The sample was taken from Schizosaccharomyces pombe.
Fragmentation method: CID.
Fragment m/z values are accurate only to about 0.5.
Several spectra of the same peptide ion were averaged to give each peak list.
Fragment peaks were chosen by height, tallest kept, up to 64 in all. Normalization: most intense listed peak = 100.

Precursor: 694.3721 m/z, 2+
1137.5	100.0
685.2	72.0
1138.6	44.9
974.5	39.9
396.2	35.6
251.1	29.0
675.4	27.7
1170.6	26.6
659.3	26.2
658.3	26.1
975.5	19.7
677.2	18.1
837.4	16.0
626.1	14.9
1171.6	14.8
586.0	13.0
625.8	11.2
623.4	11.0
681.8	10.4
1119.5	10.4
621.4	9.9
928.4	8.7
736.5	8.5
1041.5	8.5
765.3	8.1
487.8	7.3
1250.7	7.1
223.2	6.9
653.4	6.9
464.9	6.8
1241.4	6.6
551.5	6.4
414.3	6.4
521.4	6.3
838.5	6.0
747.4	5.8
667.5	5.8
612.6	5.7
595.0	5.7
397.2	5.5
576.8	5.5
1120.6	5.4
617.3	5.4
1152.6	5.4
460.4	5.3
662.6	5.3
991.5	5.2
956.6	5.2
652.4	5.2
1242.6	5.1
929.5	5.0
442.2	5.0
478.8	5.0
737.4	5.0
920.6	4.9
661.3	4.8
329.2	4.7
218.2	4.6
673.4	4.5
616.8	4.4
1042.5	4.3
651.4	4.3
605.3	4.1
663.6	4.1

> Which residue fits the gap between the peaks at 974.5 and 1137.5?
The residue mass of tyrosine (Y) is 163.1, which matches the gap of 163.0.

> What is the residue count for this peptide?
Residue count: 11.

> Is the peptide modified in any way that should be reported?
No, none.

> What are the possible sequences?
1. HLYHTLYLEAK (confidence 0.99)

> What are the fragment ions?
{"y2+": 218.2, "y5+": 623.4, "y6+": 736.5, "y7+": 837.4, "y8+": 974.5, "y8++": 487.8, "y9+": 1137.5, "y10+": 1250.7, "y10++": 626.1, "b2+": 251.1, "b3+": 414.3, "b5+": 652.4, "b6+": 765.3, "b7+": 928.4, "b8+": 1041.5, "b9+": 1170.6, "b9++": 586.0, "b10++": 621.4, "y3-H2O+": 329.2, "y4-H2O+": 442.2, "y5-H2O+": 605.3, "y9-H2O+": 1119.5, "b3-H2O+": 396.2, "b6-H2O+": 747.4, "b9-H2O+": 1152.6, "a2+": 223.2, "parent-H2O++": 685.2, "b3-H2O+ 13C": 397.2, "y7+ 13C": 838.5, "b7+ 13C": 929.5, "y8+ 13C": 975.5, "b8+ 13C": 1042.5, "y9+ 13C": 1138.6, "b9+ 13C": 1171.6}